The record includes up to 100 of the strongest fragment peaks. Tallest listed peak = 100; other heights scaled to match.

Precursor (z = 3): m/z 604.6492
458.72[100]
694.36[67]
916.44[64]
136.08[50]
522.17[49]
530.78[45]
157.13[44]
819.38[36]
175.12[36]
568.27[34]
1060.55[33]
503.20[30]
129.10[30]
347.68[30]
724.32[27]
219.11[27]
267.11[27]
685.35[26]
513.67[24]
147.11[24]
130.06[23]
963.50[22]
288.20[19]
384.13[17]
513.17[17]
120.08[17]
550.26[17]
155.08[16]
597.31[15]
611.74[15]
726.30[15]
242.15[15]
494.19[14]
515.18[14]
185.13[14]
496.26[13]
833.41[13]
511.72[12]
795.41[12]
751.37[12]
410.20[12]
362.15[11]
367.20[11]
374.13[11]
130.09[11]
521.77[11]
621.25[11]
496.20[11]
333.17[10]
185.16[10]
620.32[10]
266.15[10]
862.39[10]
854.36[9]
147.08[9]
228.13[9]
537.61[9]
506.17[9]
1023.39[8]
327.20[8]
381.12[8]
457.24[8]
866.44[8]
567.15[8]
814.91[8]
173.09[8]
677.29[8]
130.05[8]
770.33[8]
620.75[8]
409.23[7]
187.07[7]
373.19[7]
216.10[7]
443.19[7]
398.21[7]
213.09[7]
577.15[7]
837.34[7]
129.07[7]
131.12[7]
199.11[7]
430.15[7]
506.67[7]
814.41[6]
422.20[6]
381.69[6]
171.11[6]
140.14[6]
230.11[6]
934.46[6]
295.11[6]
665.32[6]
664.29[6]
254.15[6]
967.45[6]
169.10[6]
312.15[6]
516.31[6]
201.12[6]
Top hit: ALPGPSTQPPATPTSPHR [almost certain, 99%]
Molecular formula: C79H126N24O25 | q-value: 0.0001 | Protein match: Striated muscle-specific serine/threonine-protein kinase (Speg, Q62407) | Order not shown by the fragments: A1-L2, P3-Q8, P16-H17
Identified fragments: 175.12: y1, 409.23: y3, 496.26: y4, 597.31: y5, 694.36: y6, 347.68: y6++, 795.41: y7, 398.21: y7++, 866.44: y8, 963.50: y9, 1060.55: y10, 530.78: y10++, 814.41: y16++, 185.13: b2, 521.77: y10-H2O++, 157.13: a2, 266.15: internal-PPA, 367.20: internal-PPAT, 568.27: internal-PGPSTQ, 814.91: y16++ 13C

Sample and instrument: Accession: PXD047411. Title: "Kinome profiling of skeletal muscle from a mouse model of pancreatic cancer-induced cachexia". The sample material stems from Mus musculus. Recorded for this sample: strain: C57BL/6J; material: quadriceps muscle; extract: multiplexed kinase inhibitor bead enrichment. The proteins underwent trypsin digestion. Fragmentation was carried out by HCD, with Q Exactive HF as the instrument.